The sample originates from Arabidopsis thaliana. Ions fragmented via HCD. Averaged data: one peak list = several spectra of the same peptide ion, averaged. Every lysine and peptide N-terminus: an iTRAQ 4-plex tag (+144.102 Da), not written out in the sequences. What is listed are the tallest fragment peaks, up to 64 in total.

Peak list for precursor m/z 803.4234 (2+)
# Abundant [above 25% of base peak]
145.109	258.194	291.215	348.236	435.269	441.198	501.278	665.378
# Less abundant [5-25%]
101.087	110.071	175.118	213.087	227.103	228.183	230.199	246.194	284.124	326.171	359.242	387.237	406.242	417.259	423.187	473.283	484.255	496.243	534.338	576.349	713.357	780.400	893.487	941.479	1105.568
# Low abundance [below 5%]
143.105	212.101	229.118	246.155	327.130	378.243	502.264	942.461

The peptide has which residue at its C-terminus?
Lysine, written K.

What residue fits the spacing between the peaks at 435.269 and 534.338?
gap=99.069; residue=valine (V); residue mass=99.068

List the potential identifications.
LENPDLDMVSGK
Certainty: 99%

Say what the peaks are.
145.109 -> tag ion, 212.101 -> internal-NP, 213.087 -> internal-PD, 229.118 -> internal-DL, 230.199 -> a1, 258.194 -> b1, 291.215 -> y1, 326.171 -> internal-PDL, 327.130 -> internal-NPD, 348.236 -> y2, 359.242 -> a2, 387.237 -> b2, 417.259 -> y3-18, 435.269 -> y3, 441.198 -> internal-PDLD, 473.283 -> a3, 484.255 -> b3-17, 496.243 -> y8-17(2+), 501.278 -> b3, 534.338 -> y4, 665.378 -> y5, 713.357 -> b5, 780.400 -> y6, 893.487 -> y7, 941.479 -> b7, 1105.568 -> y9

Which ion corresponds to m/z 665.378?
m/z 665.378 is identified as y5, representing the last 5 residues (MVSGK), charge 1+.

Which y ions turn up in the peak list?
y1, y2, y3, y4, y5, y6, y7 and y9.

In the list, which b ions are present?
b1, b2, b3, b5 and b7.

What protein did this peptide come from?
Carotenoid 9,10(9',10')-cleavage dioxygenase 1 (CCD1, O65572), residues 354 to 365.